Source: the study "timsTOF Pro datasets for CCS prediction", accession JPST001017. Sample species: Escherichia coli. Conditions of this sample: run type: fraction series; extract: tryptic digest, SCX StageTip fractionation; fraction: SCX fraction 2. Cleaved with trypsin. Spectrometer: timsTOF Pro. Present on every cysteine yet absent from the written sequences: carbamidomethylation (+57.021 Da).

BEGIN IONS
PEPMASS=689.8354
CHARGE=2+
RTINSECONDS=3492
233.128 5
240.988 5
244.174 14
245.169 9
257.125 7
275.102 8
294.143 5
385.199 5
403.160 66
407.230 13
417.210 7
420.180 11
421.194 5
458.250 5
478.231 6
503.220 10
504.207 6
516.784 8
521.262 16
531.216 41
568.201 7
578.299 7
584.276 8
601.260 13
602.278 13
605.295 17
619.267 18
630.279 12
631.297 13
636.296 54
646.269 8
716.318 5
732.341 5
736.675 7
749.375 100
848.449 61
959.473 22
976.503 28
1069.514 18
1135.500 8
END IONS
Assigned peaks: 407.230 y3+ | 521.262 y4+ | 636.296 y5+ | 749.375 y6+ | 848.449 y7+ | 976.503 y8+ | 275.102 b2+ | 403.160 b3+ | 531.216 b4+ | 630.279 b5+ | 1135.500 b9+ | 619.267 y5-NH3+ | 732.341 y6-NH3+ | 959.473 y8-NH3+ | 503.220 a4+ | 257.125 int. QQ
Putative IDs:
* (-17.03)-QYQQVIDNYPK: 99%
PTMs: cyclisation to pyroglutamate on the N-terminus | Error: -0.2 ppm | Explained intensity: 69% | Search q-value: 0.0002 | Source protein: Miniconductance mechanosensitive channel MscM (mscM, P39285) | Location: 68-78 | Protein's organism: Escherichia coli